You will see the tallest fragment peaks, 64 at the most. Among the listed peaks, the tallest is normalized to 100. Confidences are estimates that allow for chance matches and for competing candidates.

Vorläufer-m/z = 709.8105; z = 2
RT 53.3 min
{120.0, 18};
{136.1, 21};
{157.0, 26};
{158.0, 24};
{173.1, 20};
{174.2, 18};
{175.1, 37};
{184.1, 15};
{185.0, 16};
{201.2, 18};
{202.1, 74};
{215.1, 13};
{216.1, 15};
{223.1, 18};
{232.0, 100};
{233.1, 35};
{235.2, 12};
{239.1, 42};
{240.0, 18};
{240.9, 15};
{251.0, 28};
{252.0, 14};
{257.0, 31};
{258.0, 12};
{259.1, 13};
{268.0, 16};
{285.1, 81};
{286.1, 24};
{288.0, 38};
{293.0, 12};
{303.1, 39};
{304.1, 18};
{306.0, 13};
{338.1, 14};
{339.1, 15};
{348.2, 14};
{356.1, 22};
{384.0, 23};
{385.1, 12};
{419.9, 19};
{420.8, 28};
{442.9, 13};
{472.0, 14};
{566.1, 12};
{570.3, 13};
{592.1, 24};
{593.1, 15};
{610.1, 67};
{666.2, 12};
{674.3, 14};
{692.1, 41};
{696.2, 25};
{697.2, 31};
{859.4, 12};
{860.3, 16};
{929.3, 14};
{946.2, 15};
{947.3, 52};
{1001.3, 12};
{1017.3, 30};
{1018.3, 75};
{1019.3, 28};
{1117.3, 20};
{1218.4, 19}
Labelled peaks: y1 at 175.1, y2 at 232.0, y6 at 696.2, y7 at 859.4, y8 at 946.2, y9 at 1017.3, y12++ at 666.2, b2 at 202.1, b3 at 303.1, y1-H2O at 157.0, y2-NH3 at 215.1, y8-NH3 at 929.3, b2-H2O at 184.1, b2-NH3 at 185.0, b3-H2O at 285.1, imm. Y at 136.1
Putative peptide: SNTVASYSMMDGR
Assignment confidence: 99%
Mods: none | Theoretical neutral mass: 1417.5966 Da | Error: +6.9 ppm | Explained intensity: 33% | Cleavages seen: 9 of 12 | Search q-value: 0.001 | Stretches of unproven order: S8-D11

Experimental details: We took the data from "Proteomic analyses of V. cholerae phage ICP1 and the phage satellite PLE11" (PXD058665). The study covers Vibrio cholerae O1 biovar El Tor str. N16961 and Vibrio phage ICP1_2006_E. The study asks whether the phage satellite PLE11 builds hybrid tails from its own and ICP1 phage tail proteins. Purified virions from ICP1 infection of PLE-negative Vibrio cholerae (ICP1 virions) and of PLE11-positive V. cholerae (PLE11 virions) were analysed by gel-based proteomics to find their structural protein composition. Recorded for this sample: strain: ICP1_2006_Dha_E deltaCRISPR deltacas2-3; material: purified ICP1 virions; genotype: PLE-negative host; treatment: infection with ICP1_2006_Dha_E deltaCRISPR deltacas2-3 at MOI 2.5. Peptides were produced with trypsin as the protease. The mass spectrometer used was Orbitrap Fusion Lumos, with HCD as the fragmentation method. MS2 resolution: low (0.5 m/z tolerance).